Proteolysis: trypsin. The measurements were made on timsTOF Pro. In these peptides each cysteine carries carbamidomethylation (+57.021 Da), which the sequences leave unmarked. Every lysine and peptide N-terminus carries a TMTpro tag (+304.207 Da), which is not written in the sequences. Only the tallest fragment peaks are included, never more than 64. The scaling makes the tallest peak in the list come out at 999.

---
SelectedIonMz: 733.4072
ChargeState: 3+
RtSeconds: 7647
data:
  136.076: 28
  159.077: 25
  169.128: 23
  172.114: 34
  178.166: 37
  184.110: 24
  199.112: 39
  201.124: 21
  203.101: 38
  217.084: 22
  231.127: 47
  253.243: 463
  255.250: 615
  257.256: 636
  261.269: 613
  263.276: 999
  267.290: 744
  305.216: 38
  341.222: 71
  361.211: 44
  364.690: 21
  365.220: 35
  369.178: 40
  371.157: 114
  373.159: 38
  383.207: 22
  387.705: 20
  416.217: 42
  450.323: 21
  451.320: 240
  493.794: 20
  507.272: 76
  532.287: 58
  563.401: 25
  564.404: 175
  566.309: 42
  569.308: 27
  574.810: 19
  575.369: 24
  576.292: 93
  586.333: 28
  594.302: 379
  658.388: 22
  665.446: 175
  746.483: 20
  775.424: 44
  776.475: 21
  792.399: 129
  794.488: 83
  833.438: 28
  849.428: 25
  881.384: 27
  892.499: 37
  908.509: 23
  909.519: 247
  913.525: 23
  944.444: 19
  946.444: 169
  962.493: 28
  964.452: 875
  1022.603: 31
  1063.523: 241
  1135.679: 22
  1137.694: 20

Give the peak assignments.
451.32 is y1 | 564.40 is y2 | 665.45 is y3 | 794.49 is y4 | 909.52 is y5 | 1022.60 is y6 | 1135.68 is y7 | 507.27 is b2 | 594.30 is b3 | 792.40 is b5 | 849.43 is b6 | 964.45 is b7 | 1063.52 is b8 | 776.48 is y4-H2O | 892.50 is y5-NH3 | 576.29 is b3-H2O | 946.44 is b7-H2O | 566.31 is a3 | 371.16 is internal PTGD | 305.22 is intact tag

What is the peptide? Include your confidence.
SDSPTGDVLLDETLK, near certain, 99%

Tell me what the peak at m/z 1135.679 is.
You are looking at y7 at m/z 1135.679, which corresponds to the last 7 residues (LLDETLK), charge 1+.

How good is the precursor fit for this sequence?
The theoretical m/z is 733.4064, which gives an error of +1.0 ppm.

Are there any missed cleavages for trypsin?
No site was missed.